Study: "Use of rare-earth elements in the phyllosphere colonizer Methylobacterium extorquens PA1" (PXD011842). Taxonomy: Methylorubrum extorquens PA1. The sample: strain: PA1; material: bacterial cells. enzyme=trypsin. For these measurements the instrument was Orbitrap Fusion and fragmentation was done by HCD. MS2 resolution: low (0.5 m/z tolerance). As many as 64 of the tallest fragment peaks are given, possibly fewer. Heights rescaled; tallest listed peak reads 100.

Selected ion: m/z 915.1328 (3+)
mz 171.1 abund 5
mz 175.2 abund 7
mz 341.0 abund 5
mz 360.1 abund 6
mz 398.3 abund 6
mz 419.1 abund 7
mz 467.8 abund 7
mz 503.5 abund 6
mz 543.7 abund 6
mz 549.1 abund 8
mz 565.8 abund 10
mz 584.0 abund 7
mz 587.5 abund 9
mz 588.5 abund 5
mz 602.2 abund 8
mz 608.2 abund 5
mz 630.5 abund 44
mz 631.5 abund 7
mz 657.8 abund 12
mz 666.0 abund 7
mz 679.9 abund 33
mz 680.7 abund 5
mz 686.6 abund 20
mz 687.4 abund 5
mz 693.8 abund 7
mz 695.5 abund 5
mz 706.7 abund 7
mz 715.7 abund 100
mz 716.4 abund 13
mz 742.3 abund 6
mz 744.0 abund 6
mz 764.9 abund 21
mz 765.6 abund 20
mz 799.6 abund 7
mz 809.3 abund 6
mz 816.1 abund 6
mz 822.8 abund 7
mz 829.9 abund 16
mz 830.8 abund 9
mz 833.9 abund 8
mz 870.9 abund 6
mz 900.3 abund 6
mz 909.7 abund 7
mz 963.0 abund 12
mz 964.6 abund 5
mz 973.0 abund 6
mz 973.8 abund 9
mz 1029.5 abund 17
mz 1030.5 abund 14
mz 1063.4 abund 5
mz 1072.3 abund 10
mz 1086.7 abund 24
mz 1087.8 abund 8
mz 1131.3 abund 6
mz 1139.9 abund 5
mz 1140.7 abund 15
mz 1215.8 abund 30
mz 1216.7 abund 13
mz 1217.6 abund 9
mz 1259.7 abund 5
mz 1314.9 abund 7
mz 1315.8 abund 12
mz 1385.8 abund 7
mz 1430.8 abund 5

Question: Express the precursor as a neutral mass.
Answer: 2742.377 Da, obtained as 3 × (m/z − 1.00728).

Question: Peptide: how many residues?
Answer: 25 residues in total.

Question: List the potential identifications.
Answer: YDSVHGRFPAEVAVEGDDIVINGKR [almost certain]

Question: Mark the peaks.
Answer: 175.2 y1 | 565.8 b10 2+ | 587.5 y5 | 602.2 b5 | 630.5 b11 2+ | 657.8 y12 2+ | 679.9 b12 2+ | 686.6 y6 | 687.4 y6 13C | 693.8 y13 2+ | 715.7 b13 2+ | 764.9 b14 2+ | 799.6 y7 | 973.0 b18 2+ | 1029.5 b19 2+ | 1086.7 y10 | 1087.8 y10 13C | 1131.3 y21-H2O 2+ | 1215.8 y11 | 1216.7 y11 13C | 1259.7 b11 | 1314.9 y12 | 1385.8 y13

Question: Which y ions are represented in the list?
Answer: y1, y5, y6, y7, y10, y11, y12 and y13.

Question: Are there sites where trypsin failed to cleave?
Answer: 2; cleavage was missed after R7 and K24.

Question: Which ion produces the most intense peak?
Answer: m/z 715.7 = b13 2+; the first 13 residues (YDSVHGRFPAEVA), charge 2+.

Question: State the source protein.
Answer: Glyceraldehyde-3-phosphate dehydrogenase (gapA, A0A1P8QU99), residues 49 to 73; it is shared, with other genes numbering 1.